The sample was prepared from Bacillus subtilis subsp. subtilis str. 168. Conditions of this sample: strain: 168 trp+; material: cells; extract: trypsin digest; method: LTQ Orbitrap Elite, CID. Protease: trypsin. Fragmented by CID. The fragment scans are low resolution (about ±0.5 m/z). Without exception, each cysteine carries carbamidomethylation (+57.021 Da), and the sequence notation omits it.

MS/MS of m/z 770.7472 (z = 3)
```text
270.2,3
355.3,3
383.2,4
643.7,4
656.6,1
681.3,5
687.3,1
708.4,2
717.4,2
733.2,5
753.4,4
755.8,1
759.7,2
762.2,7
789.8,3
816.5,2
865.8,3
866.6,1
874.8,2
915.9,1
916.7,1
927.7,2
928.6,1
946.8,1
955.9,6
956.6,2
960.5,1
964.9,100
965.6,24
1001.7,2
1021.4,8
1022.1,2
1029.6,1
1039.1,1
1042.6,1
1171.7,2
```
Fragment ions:
ion	m/z
y8	927.7
y16^2	865.8
y18^2 +PT	964.9
y18^3	643.7
y19^2 +I	1021.4
y19^3	681.3
b3 +VGI	270.2
b4 +I	383.2
a4	355.3
y8 isotope	928.6
Likeliest peptide: VGIIPTPAIHPGDDPIWIGGER
Confidence: 0.90
Modifications: none; Molecular formula: C106H164N28O30; Calculated monoisotopic mass: 2309.2168 Da; Intensity explained: 63%; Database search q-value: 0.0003; Protein: Melibiose/raffinose/stachyose-binding protein MelE (melE, O34335); Order not fixed by the main ion series: V1-I3, P5-T6, P7-D14, P15-R22